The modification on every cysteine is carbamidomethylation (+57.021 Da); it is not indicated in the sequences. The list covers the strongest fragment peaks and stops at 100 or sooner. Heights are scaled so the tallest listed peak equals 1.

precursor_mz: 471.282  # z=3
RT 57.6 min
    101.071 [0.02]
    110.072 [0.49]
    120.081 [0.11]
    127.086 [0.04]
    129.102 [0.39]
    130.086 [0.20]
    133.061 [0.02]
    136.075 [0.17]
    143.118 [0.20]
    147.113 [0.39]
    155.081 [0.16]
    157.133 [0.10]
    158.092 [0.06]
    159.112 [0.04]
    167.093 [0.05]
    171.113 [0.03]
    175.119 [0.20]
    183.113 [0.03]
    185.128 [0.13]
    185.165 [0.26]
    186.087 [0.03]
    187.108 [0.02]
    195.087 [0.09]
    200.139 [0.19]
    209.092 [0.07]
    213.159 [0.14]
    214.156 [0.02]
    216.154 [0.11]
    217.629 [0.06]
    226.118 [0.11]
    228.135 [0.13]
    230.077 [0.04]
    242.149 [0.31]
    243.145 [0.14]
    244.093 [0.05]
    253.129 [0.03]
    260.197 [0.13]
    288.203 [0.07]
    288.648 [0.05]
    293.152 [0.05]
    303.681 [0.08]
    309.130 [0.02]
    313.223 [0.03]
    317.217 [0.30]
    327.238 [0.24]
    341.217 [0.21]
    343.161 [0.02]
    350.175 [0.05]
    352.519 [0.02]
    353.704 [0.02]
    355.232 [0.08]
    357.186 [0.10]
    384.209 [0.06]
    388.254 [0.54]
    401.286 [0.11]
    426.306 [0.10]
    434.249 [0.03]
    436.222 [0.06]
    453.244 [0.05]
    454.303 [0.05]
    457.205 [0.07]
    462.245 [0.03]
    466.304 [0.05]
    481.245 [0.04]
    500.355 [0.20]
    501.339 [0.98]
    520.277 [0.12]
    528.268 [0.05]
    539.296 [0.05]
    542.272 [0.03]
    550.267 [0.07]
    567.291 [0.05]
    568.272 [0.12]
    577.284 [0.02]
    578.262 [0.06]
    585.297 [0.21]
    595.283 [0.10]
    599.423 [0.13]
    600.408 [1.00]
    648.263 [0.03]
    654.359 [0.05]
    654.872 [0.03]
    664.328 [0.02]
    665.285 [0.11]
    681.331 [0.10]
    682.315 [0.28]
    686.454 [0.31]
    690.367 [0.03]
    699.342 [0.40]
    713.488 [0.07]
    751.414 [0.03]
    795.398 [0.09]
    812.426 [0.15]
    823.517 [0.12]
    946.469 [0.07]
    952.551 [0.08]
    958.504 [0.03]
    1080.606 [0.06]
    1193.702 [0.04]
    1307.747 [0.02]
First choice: NKNLDNIVLAGIK [secure, 99%]
Elemental formula: C62H110N18O19
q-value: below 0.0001
Protein match: Bifunctional protein PyrR (pyrR, Q8DUP7)
Residues whose order the peaks leave open: N1-K2, L4-D5
Marked peaks: 600.408 -> y_6 | 501.339 -> y_5 | 388.254 -> y_4 | 699.342 -> b_6 | 147.113 -> y_1 | 129.102 -> y_1-H2O | 242.149 -> int(LAG) | 317.217 -> y_3 | 682.315 -> b_6-NH3 | 185.165 -> int(IV-CO) | 585.297 -> b_5 | 341.217 -> int(VLAG) | 130.086 -> y_1-NH3 | 143.118 -> int(GI-CO) | 200.139 -> int(NL-CO) | 812.426 -> b_7 | 213.159 -> int(IV) | 243.145 -> b_2 | 228.135 -> int(NL) | 260.197 -> y_2 | 185.128 -> int(LA) | 568.272 -> b_5-NH3 | 226.118 -> b_2-NH3 | 357.186 -> b_3 | 681.331 -> b_6-H2O | 157.133 -> int(LA-CO) | 795.398 -> b_7-NH3 | 355.232 -> int(LAGI) | 713.488 -> y_7 | 457.205 -> int(NLDN) | 453.244 -> b_4-NH3 | 293.152 -> b_5^2+ | 350.175 -> b_6^2+ | 567.291 -> b_5-H2O | 159.112 -> y_3^2+ | 230.077 -> int(DN) | 171.113 -> int(GI) | 343.161 -> int(NLD)

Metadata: This one is from Streptococcus mutans serotype C. Recorded for this sample: material: cytoplasmic membrane; medium: Terleckyj defined medium; genotype: wild type. enzyme=trypsin. The spectra were recorded on Q Exactive HF.